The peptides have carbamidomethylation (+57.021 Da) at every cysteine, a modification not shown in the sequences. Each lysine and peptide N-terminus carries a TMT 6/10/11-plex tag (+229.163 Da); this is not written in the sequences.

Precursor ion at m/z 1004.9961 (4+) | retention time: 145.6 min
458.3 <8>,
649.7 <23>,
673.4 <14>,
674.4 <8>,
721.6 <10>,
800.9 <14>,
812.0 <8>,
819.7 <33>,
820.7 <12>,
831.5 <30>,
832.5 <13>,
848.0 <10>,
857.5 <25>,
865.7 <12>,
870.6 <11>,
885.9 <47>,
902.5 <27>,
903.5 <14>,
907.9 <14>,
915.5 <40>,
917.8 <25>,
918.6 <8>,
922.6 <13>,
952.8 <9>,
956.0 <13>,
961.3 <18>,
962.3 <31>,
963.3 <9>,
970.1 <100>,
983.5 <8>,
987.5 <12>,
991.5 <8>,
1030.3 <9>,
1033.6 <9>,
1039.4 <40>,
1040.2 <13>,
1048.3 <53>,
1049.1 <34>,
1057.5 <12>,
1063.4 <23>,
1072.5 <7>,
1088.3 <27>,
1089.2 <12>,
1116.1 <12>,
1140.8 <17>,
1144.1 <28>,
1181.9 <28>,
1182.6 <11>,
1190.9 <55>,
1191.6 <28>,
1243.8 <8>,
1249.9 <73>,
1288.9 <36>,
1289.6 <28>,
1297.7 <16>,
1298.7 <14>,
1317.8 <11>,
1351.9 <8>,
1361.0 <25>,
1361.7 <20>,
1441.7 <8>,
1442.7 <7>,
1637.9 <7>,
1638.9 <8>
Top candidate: ALASIYSPDHSSNNFSSSPSTPVGSPQGLAGTSQWPR, high, 90%
Elemental formula: C172[13C]4H267N48[15N]O59 | Calculated monoisotopic mass: 4015.9503 Da | Precursor mass error: +1.2 ppm | Share of listed intensity explained: 37% | Cleavages seen: 11 of 36 | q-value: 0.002 | From protein: Transcription factor E2-alpha (TCF3, P15923) | Position in protein: 335-371 | Measured neutral mass: 4015.955 Da | Residues whose order the peaks leave open: A1-Y6, S7-S16, P19-T21, P22-V23, G24-S25, P26-Q27, G28-L29, G31-T32, S33-Q34, W35-R37
Assigned peaks: 458.3 y(3) | 649.7 y(12)^2 | 673.4 y(5) | 674.4 y(5) isotope | 721.6 y(14)^2 | 819.7 y(16)^2 | 831.5 y(7) | 832.5 y(7) isotope | 902.5 y(8) | 903.5 y(8) isotope | 961.3 b(16)^2 | 962.3 y(19)^2 | 1048.3 b(18)^2 | 1057.5 y(31)^3 | 1072.5 y(10) | 1182.6 y(11)-H2O | 1190.9 b(21)^2 | 1288.9 b(23)^2 | 1297.7 y(12) | 1298.7 y(12) isotope | 1361.0 b(25)^2 | 1441.7 y(14) | 1442.7 y(14) isotope | 1637.9 y(16) | 1638.9 y(16) isotope

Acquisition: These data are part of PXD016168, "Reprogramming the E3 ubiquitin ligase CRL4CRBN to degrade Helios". Taxonomy: Homo sapiens. The sample: run type: fraction series; strain: Jurkat; material: cells; health: T-cell acute lymphoblastic leukemia cell line; time: 4 hours; tmt channels: vehicle (DMSO) x3, ALV1 1 µM, ALV2 1 µM; fraction: 9. Peptides were generated by digestion with trypsin. The instrument was Orbitrap Fusion Lumos, and the fragmentation method was CID. Fragment m/z values are accurate only to about 0.5.